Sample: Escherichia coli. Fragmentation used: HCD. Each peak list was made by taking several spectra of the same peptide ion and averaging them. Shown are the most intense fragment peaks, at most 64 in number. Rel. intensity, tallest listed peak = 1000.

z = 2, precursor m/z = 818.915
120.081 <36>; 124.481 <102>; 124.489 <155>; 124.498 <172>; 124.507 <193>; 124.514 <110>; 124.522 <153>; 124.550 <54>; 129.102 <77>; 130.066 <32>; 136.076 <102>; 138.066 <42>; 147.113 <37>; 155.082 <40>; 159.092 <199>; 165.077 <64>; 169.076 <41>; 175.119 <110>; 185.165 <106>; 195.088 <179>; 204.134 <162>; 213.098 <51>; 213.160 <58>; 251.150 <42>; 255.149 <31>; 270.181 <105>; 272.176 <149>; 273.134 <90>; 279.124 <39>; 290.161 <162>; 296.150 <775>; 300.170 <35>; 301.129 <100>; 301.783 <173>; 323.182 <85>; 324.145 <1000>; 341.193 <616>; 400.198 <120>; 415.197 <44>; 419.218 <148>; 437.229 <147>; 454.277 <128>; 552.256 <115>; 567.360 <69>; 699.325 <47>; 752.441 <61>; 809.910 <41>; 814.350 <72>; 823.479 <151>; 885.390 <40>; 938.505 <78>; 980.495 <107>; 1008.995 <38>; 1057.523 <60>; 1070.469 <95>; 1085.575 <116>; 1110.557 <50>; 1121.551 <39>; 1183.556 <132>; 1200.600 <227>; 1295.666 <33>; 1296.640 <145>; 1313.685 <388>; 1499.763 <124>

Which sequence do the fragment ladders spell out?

The uncharged mass of the precursor at m/z 818.915 (2+) is 1635.815 Da.

y series, C-terminal residue first, counted from water plus a proton (19.018):
y1 147.113: +128.095 = K
y2 204.134: +57.021 = G
y3 341.193: +137.059 = H
y4 454.277: +113.084 = L/I
y5 567.360: +113.083 = L/I
y7 752.441: +185.081 = a mass that would fit A + N, or G + Q
y8 823.479: +71.038 = A
y9 938.505: +115.026 = D
y10 1085.575: +147.070 = F
y11 1200.600: +115.025 = D
y12 1313.685: +113.085 = L/I
y13 1499.763: +186.078 = W
What is left from the last y ion to MH+: 137.06 = H

b ions read from the N-terminal end; the starting point is a proton (1.007):
b2 324.145: +323.138 = a mass that would fit H + W
b3 437.229: +113.084 = L/I
b4 552.256: +115.027 = D
b5 699.325: +147.069 = F
b6 814.350: +115.025 = D
b7 885.390: +71.040 = A
b9 1070.469: +185.079 = a mass that would fit A + N, or G + Q
b10 1183.556: +113.087 = L/I
b11 1296.640: +113.084 = L/I
Remaining mass between the last b ion and MH+ - H2O: 322.17 = a gap that this step does not resolve

Putting the steps together: HWLDFDA{185.079}LLHGK. This is not a full sequence. Mass does not tell L from I, so L stands for either.

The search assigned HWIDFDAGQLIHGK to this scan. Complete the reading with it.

- GQ: calculated 185.080, observed 185.079
Whole peptide: calculated 1635.816 Da, measured 1635.815.

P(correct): 99%
Peak annotations:
ion	m/z
immonium F	120.081
y1-H2O	129.102
y1	147.113
immonium W	159.092
int. HG	195.088
y2	204.134
int. IH	251.150
int. WI-CO	272.176
a2	296.150
int. WI	300.170
y3-H2O	323.182
b2	324.145
y3	341.193
int. WID	415.197
b3-H2O	419.218
b3	437.229
y4	454.277
b4	552.256
y5	567.360
b5	699.325
y7	752.441
p-H2O^2	809.910
b6	814.350
y8	823.479
b7	885.390
y9	938.505
b9	1070.469
y10	1085.575
b10	1183.556
y11	1200.600
y12-H2O	1295.666
b11	1296.640
y12	1313.685
y13	1499.763